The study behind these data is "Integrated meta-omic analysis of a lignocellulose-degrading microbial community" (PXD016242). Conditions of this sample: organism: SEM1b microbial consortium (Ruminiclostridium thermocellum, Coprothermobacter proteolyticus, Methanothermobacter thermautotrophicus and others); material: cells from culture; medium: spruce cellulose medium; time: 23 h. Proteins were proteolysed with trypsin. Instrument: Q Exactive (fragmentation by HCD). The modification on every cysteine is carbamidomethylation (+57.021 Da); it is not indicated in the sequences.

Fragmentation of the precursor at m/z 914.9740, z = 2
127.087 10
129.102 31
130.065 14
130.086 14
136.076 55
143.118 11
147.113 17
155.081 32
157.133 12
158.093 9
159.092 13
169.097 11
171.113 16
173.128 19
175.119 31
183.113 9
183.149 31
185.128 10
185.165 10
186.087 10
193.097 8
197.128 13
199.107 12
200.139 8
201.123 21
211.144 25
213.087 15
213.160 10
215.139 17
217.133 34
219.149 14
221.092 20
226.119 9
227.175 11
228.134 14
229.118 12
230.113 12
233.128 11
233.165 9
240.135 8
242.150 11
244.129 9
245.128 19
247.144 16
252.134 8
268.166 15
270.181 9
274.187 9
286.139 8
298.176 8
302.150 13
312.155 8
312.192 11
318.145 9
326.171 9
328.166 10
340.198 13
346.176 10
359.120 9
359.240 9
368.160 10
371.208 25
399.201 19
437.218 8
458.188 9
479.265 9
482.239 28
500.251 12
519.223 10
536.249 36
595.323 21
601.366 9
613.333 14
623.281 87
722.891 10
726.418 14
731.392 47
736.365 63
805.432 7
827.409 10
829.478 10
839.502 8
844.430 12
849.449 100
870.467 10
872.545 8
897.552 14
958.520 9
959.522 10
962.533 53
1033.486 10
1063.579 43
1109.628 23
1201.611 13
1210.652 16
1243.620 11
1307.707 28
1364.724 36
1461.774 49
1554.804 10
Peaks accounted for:
ion	m/z
y(1) +R	175.119
y(4) +P[Oxidation]TM[Oxidation]	536.249
y(5) +S	623.281
y(6) +I	736.365
y(7) +L	849.449
y(8) +I	962.533
y(9) +T	1063.579
y(10) +F	1210.652
y(11) +P	1307.707
y(12) +G	1364.724
y(13) +P	1461.774
y(13)^2	731.392
b(2) +YG	221.092
b(3) +F	368.160
y(1)-17	158.093
y(4)-17	519.223
a(2)	193.097
internal PGP	252.134
internal GFP	302.150
internal PFT-18	328.166
internal PFT	346.176
internal FPGP	399.201
internal PGPFT	500.251
internal PGPFTI	613.333
Imm-Y	136.076
What it could be: {"YGFPGPFTILISP[Oxidation]TM[Oxidation]R": "fair"}
Neutral mass: 1827.933 Da